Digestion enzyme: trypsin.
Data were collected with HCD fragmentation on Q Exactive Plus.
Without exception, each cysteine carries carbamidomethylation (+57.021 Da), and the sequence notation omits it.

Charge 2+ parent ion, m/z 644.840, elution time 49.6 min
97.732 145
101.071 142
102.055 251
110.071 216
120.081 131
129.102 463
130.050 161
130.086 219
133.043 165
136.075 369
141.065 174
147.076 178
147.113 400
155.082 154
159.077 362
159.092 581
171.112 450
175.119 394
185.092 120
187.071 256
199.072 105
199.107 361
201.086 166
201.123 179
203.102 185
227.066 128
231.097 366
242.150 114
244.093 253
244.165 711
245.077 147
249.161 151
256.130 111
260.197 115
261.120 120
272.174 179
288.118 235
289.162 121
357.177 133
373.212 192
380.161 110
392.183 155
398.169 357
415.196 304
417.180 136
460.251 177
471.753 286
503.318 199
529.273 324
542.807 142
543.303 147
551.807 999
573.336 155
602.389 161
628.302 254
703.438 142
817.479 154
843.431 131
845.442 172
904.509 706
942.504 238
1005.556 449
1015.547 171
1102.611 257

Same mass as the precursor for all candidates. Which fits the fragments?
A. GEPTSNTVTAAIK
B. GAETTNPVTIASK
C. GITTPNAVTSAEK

Candidate A, GEPTSNTVTAAIK.

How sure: 0.99
Explained peaks:
y1 147.113
y2 260.197
y5 503.318
y6 602.389
y7 703.438
y8 817.479
y9 904.509
y10 1005.556
y11 1102.611
y11^2 551.807
b2 187.071
y1-H2O 129.102
y1-NH3 130.086
y11-H2O^2 542.807
a2 159.077
a3 256.130
imm(E) 102.055